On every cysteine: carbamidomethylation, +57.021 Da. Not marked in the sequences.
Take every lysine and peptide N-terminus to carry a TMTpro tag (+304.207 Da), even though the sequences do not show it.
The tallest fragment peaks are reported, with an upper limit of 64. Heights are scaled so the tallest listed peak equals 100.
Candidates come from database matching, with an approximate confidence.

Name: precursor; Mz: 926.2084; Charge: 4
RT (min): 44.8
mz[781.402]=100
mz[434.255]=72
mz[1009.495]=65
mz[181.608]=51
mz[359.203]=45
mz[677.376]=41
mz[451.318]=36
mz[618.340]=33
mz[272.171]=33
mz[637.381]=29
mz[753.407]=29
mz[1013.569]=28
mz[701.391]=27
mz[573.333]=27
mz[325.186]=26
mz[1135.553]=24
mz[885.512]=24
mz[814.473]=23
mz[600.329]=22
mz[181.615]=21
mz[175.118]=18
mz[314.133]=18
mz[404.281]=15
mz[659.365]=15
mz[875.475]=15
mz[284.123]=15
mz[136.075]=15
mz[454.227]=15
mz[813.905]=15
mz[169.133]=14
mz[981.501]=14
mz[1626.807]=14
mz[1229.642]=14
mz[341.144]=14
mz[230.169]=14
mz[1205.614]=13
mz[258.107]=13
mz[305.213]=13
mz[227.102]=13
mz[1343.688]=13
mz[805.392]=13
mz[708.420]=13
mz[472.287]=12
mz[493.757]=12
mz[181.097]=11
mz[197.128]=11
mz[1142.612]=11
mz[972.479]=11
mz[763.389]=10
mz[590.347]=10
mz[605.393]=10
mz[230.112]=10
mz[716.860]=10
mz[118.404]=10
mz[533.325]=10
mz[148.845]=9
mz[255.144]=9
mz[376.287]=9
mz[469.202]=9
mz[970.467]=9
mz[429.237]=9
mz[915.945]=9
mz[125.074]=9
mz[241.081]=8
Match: EPSYPMPVQETQAPESPGENSEQALQTLSPR - probable
Modified residues: only the fixed ones; Calculated monoisotopic mass: 3700.7851 Da; Precursor mass error: +5.2 ppm; Protein match: Mitochondrial antiviral-signaling protein (MAVS, Q7Z434); Protein positions: 137-167; Species: Homo sapiens; Residues whose order the peaks leave open: P2-S3, P5-M6, P7-V8, Q9-A13, P14-S16, P17-E19
Assigned peaks: 781.402 -> b4 | 434.255 -> b1 | 1009.495 -> b6 | 359.203 -> y3 | 618.340 -> b3 | 272.171 -> y2 | 753.407 -> a4 | 1013.569 -> y9 | 701.391 -> y6 | 573.333 -> y5 | 325.186 -> PVQ internal | 885.512 -> y8 | 814.473 -> y7 | 600.329 -> b3-H2O | 175.118 -> y1 | 314.133 -> PES internal | 284.123 -> PGE internal | 136.075 -> Y immonium | 454.227 -> PVQE internal | 813.905 -> y15++ | 169.133 -> PV-CO internal | 981.501 -> a6 | 1626.807 -> y15 | 1229.642 -> y11 | 1205.614 -> b8 | 258.107 -> QE internal | 305.213 -> whole tag | 227.102 -> PE internal | 1343.688 -> y12 | 805.392 -> y15-NH3++ | 472.287 -> y4 | 197.128 -> PV internal | 1142.612 -> y10 | 763.389 -> b4-H2O | 590.347 -> a3 | 230.112 -> TQ internal | 255.144 -> y2-NH3 | 970.467 -> y18++

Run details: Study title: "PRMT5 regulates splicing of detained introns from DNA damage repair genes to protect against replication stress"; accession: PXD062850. The sample was obtained from Homo sapiens. The study asks why Merkel cell carcinoma cells are sensitive to PRMT5 inhibition. Cells were treated with a PRMT5 inhibitor for 4, 8 or 12 days and profiled by multiplexed TMT proteomics, alongside CRISPR screening and transcriptome analysis of detained intron splicing. Protein cleavage by trypsin. Fragment spectra were generated by HCD and measured on Orbitrap Eclipse.